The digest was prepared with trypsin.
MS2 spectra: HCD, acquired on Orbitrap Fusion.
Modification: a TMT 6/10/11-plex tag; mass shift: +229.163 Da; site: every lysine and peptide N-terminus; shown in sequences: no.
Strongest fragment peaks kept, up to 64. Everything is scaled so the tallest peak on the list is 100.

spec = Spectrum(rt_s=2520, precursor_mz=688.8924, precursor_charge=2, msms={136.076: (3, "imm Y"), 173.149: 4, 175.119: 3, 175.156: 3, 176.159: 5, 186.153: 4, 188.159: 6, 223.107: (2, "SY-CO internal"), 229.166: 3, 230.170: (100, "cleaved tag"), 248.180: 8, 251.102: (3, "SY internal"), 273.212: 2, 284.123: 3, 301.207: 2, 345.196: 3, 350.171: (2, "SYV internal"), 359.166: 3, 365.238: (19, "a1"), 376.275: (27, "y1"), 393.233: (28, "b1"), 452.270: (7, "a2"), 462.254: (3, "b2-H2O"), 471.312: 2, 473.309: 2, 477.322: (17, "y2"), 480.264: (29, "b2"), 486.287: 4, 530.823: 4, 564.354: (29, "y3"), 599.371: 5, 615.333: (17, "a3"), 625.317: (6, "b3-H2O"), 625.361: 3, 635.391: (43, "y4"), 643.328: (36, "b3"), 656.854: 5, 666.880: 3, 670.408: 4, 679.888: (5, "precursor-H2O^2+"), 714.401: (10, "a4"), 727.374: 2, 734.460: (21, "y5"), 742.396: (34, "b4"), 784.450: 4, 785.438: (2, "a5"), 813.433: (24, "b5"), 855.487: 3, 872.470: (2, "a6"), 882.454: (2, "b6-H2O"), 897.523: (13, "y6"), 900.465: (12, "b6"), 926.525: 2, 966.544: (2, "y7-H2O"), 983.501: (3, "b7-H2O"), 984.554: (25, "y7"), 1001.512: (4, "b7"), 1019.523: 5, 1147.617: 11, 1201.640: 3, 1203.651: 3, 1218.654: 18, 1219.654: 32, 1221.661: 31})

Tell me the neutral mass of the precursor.
(m/z − 1.00728) × 2 = 1375.770 Da.

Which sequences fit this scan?
YSYVASTK
ID confidence: 99%
Lower-ranked matches: none

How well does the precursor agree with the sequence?
Calc. m/z 688.8949, error -3.7 ppm.

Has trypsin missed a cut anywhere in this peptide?
Missed cleavages: none.